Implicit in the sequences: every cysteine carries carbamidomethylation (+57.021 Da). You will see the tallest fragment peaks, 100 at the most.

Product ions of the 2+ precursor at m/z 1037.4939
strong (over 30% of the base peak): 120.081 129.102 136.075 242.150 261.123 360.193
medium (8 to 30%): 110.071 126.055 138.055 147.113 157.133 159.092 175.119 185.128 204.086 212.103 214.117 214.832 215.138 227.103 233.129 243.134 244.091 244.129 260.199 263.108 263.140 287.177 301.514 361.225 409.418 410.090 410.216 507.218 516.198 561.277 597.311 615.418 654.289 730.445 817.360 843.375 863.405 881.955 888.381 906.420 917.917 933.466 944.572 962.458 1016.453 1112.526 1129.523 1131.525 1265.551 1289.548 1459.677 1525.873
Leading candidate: ALGFPEGLCIQAYFACEK [secure, 99%]
Mass error: +1.6 ppm
Protein: UV excision repair protein RAD23 (DPMN_084729, A0A9D4BJI7)
Observed mass: 2072.973 Da
Order taken from the database: A1-L2, P5-E6, G7-L8, A15-E17
Ion assignments: 120.081 = immonium F, 129.102 = y1-18, 136.075 = immonium Y, 147.113 = y1, 157.133 = a2, 185.128 = b2, 242.150 = b3, 507.218 = y4, 597.311 = b6-18, 654.289 = y5, 817.360 = y6, 843.375 = y14^2+, 888.381 = y7, 1016.453 = y8, 1112.526 = y9-17, 1129.523 = y9, 1289.548 = y10, 1459.677 = y12

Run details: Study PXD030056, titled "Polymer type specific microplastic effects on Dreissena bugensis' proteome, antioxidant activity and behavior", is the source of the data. Sample species: Dreissena rostriformis bugensis. Digested with trypsin. Acquisition was done on Q Exactive HF-X.